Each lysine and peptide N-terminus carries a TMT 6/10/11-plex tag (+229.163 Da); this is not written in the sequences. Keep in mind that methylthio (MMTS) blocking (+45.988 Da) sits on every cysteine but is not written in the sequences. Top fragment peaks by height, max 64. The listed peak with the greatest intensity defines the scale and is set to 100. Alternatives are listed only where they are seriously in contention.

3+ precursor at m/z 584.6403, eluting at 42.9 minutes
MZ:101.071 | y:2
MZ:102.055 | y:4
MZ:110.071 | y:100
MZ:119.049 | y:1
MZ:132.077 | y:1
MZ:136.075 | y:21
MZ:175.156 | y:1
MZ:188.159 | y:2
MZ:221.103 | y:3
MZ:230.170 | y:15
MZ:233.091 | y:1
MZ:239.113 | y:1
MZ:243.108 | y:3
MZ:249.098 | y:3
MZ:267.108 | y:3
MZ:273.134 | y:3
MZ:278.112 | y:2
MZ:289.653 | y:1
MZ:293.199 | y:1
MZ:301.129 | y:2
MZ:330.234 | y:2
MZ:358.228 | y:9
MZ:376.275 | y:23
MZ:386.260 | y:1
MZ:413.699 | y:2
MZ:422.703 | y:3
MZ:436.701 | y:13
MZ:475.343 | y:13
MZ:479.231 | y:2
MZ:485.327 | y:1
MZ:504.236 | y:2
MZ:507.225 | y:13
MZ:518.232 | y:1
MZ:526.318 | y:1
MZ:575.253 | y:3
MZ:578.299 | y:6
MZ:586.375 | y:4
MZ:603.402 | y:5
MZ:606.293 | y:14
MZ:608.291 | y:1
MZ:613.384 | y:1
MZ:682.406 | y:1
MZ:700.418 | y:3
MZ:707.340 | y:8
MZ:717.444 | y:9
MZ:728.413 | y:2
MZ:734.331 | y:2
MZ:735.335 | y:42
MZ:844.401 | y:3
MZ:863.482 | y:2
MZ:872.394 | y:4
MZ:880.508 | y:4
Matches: {"QCVEHYNQVK": "99%"}
Calculated mass: 1750.8900 Da; Matched intensity: 92%; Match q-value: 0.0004; From protein: NADH dehydrogenase [ubiquinone] 1 alpha subcomplex subunit 10, mitochondrial (NDUFA10, A0A5F9D9G8); Protein's organism: Oryctolagus cuniculus; Measured neutral mass: 1750.899 Da; Residues the ladder does not order: none
What each peak is:
376.28 y1
475.34 y2
603.40 y3
717.44 y4
880.51 y5
358.23 b1
507.23 b2
606.29 b3
735.34 b4
872.39 b5
436.70 b5 2+
518.23 b6 2+
575.25 b7 2+
586.38 y3-NH3
700.42 y4-NH3
863.48 y5-NH3
330.23 a1
479.23 a2
578.30 a3
707.34 a4
844.40 a5
239.11 int(EH-CO)
243.11 int(NQ)
249.10 int(EH-H2O)
267.11 int(EH)
273.13 int(HY-CO)
278.11 int(YN)
301.13 int(HY)
101.07 imm Q
102.06 imm E
110.07 imm H
136.08 imm Y
230.17 cleaved tag

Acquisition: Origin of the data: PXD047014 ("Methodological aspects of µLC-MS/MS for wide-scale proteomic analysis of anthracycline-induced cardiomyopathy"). In terms of species, the sample is from Oryctolagus cuniculus. The proteins underwent trypsin digestion. Recorded with HCD fragmentation (instrument: Q Exactive).